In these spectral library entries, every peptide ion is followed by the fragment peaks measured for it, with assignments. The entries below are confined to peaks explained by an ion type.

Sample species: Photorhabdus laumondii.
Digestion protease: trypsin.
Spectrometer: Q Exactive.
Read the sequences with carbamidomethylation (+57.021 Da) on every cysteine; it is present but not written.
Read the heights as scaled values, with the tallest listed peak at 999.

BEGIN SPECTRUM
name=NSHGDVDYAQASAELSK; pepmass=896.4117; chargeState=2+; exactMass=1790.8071
(795.874 | 999) y15++;
(1453.684 | 557) y14;
(887.902 | 515) precursor-NH3++;
(234.145 | 367) y2;
(888.389 | 321) precursor-NH3++ iso1;
(1182.565 | 307) y11;
(339.141 | 286) b3;
(1067.538 | 259) y10;
(347.229 | 255) y3;
(887.407 | 237) precursor-H2O++;
(321.131 | 225) b3-H2O;
(634.341 | 221) y6;
(725.286 | 219) b7;
(511.190 | 216) b5;
(610.258 | 211) b6;
(904.475 | 200) y9;
(705.378 | 199) y7;
(1445.594 | 185) b14;
(959.387 | 165) b9;
(839.390 | 152) y16++;
(1281.638 | 149) y12;
(476.272 | 147) y4;
(1087.445 | 140) b10;
(147.113 | 140) y1;
(833.437 | 140) y8;
(547.309 | 136) y5;
(1396.661 | 132) y13;
(1158.484 | 130) b11;
(614.254 | 106) b12-H2O++;
(129.103 | 101) y1-H2O;
(396.163 | 97) b4;
(310.114 | 88) internal HGD;
(579.744 | 86) b11++;
(1558.679 | 81) b15;
(544.226 | 79) b10++
END SPECTRUM
Confidence: 99%

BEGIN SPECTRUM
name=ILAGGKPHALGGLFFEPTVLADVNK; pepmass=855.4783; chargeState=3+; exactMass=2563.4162
(956.542 | 999) y9;
(199.181 | 711) a2;
(227.175 | 531) b2;
(1232.653 | 287) y11;
(536.818 | 264) b12++;
(659.373 | 245) y6;
(478.774 | 243) y9++;
(593.360 | 227) b13++;
(1085.585 | 225) y10;
(1169.635 | 196) y23++;
(546.289 | 186) y5;
(666.894 | 154) b14++;
(1608.883 | 144) b16;
(1379.725 | 139) y12;
(1185.712 | 139) b13;
(261.156 | 130) y2;
(804.948 | 129) b16++;
(758.440 | 123) y7;
(475.251 | 122) y4;
(597.325 | 122) internal PTVLAD;
(859.492 | 109) y8
END SPECTRUM
Confidence: 99%

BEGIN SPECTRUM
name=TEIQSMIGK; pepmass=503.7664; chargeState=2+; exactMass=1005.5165
(231.098 | 999) b2;
(203.103 | 987) a2;
(86.097 | 767) imm L/I;
(776.435 | 508) y7;
(535.292 | 342) y5;
(204.135 | 337) y2;
(663.351 | 260) y6;
(74.061 | 236) a1;
(104.053 | 196) imm M;
(317.219 | 188) y3;
(646.326 | 178) y6-NH3;
(129.103 | 164) y1-H2O;
(147.113 | 125) y1;
(242.150 | 117) internal IQ;
(101.072 | 112) imm Q;
(84.045 | 100) imm E-H2O;
(84.082 | 99) imm K-NH3;
(460.223 | 94) internal IQSM;
(448.260 | 76) y4;
(102.056 | 75) imm E;
(329.183 | 63) internal IQS;
(645.341 | 63) y6-H2O;
(347.139 | 58) internal QSM;
(388.721 | 58) y7++;
(213.088 | 54) b2-H2O;
(186.124 | 51) y2-H2O;
(344.183 | 48) b3
END SPECTRUM
Confidence: 99%